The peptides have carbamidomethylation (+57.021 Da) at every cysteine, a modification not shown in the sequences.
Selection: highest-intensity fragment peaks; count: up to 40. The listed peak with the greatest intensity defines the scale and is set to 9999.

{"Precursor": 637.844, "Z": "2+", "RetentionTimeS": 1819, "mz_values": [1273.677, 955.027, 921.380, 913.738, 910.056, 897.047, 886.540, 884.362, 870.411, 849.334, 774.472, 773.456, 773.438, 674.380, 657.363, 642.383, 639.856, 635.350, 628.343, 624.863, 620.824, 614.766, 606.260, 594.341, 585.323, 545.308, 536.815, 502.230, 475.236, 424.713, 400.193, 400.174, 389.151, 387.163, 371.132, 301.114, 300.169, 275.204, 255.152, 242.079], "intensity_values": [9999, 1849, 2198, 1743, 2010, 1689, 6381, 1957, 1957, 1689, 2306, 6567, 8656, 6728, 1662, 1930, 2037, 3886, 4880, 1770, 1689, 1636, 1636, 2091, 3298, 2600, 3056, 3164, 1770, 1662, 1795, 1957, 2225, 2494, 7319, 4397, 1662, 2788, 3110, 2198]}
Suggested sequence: N[Deamidated]SWLVNADVKK
Probability correct: 0.98
Modifications: deamidation on N1; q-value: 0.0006; Protein match: OmpW family outer membrane cation channel (ompW, A0A0H3C811); Protein positions: 171-181; Organism: Caulobacter vibrioides; Measured neutral mass: 1273.673 Da; Order taken from the database: N1-S2, N6-V9
Matched peaks: [(371.132, "b3-18"), (674.380, "y6"), (773.456, "y7"), (886.540, "y8"), (301.114, "int. NAD"), (502.230, "b4"), (536.815, "y9(2+)"), (275.204, "y2"), (389.151, "b3"), (884.362, "b8-17"), (657.363, "y6-17")]

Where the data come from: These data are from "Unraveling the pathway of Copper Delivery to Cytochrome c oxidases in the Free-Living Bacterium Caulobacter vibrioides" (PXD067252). Sample organism: Caulobacter vibrioides NA1000. Conditions of this sample: strain: NA1000; material: whole cells. Enzyme: trypsin. Data were collected on timsTOF Pro.